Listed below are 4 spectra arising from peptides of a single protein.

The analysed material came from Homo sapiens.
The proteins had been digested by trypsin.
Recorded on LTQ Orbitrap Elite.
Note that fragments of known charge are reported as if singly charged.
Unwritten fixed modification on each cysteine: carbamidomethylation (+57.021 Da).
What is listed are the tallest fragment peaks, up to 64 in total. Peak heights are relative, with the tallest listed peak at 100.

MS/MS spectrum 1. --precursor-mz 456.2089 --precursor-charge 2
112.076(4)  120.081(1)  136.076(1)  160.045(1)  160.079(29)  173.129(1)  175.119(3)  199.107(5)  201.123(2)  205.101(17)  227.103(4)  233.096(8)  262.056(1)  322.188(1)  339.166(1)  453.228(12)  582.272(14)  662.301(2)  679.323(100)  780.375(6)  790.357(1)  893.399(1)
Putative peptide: MTPEMFR
Estimated confidence: 99%
Close rivals: n/a
Peak identities:
* 120.081 = imm(F)
* 175.119 = y_1
* 199.107 = int. TP
* 205.101 = a_2
* 227.103 = int. PE
* 233.096 = b_2
* 322.188 = y_2
* 453.228 = y_3
* 582.272 = y_4
* 662.301 = y_5-NH3
* 679.323 = y_5
* 780.375 = y_6

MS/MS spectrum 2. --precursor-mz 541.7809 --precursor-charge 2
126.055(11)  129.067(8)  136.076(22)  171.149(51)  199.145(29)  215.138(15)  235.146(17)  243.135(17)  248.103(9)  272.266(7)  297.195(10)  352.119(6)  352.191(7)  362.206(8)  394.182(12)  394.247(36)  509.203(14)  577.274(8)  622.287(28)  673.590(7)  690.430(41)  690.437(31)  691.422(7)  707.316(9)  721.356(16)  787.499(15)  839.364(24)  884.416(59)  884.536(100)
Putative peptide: VVYVIDSCK
Estimated confidence: 99%
Close rivals: n/a
Peak identities:
* 136.076 = imm(Y)
* 171.149 = a_2
* 199.145 = b_2
* 362.206 = b_3
* 509.203 = y_4
* 622.287 = y_5
* 721.356 = y_6
* 884.416 = y_7

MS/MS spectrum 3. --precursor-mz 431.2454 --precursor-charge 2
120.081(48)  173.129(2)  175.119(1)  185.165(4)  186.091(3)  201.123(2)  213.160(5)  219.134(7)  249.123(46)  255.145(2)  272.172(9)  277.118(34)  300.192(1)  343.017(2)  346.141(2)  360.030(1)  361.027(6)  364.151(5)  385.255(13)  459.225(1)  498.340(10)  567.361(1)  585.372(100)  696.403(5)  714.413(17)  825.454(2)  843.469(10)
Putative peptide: FESILPR
Estimated confidence: 99%
Close rivals: n/a
Peak identities:
* 120.081 = imm(F)
* 173.129 = int. SI-CO
* 175.119 = y_1
* 201.123 = int. SI
* 249.123 = a_2
* 255.145 = y_2-NH3
* 272.172 = y_2
* 277.118 = b_2
* 346.141 = b_3-H2O
* 364.151 = b_3
* 385.255 = y_3
* 459.225 = b_4-H2O
* 498.340 = y_4
* 567.361 = y_5-H2O
* 585.372 = y_5
* 696.403 = y_6-H2O
* 714.413 = y_6

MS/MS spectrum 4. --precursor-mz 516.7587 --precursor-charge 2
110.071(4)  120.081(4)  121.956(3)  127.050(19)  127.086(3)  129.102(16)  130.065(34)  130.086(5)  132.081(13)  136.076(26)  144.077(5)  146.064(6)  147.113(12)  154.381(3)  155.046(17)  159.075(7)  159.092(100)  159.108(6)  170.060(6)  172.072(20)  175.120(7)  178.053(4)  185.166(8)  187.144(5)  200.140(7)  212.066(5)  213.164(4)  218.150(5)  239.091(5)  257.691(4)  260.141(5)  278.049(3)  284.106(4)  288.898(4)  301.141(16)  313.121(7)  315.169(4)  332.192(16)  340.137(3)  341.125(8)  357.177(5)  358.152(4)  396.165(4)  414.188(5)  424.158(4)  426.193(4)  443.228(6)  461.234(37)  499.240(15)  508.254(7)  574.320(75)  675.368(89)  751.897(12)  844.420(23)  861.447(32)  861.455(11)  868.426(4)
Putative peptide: GNWTLENAK
Estimated confidence: 99%
Close rivals: n/a
Peak identities:
* 129.102 = y_1-H2O
* 130.086 = y_1-NH3
* 144.077 = a_2
* 147.113 = y_1
* 155.046 = b_2-NH3
* 159.092 = imm(W)
* 172.072 = b_2
* 200.140 = y_2-H2O
* 218.150 = y_2
* 315.169 = y_3-NH3
* 332.192 = y_3
* 340.137 = b_3-H2O
* 341.125 = b_3-NH3
* 357.177 = int. LEN
* 358.152 = b_3
* 443.228 = y_4-H2O
* 461.234 = y_4
* 574.320 = y_5
* 675.368 = y_6
* 844.420 = y_7-NH3
* 861.447 = y_7

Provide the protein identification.
ATP-dependent RNA helicase A (DHX9, Q08211).

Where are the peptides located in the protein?
GNWTLENAK (174-182), FESILPR (475-481), VVYVIDSCK (725-733), MTPEMFR (789-795).

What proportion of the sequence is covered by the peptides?
3% coverage, from 32 of 1270 residues.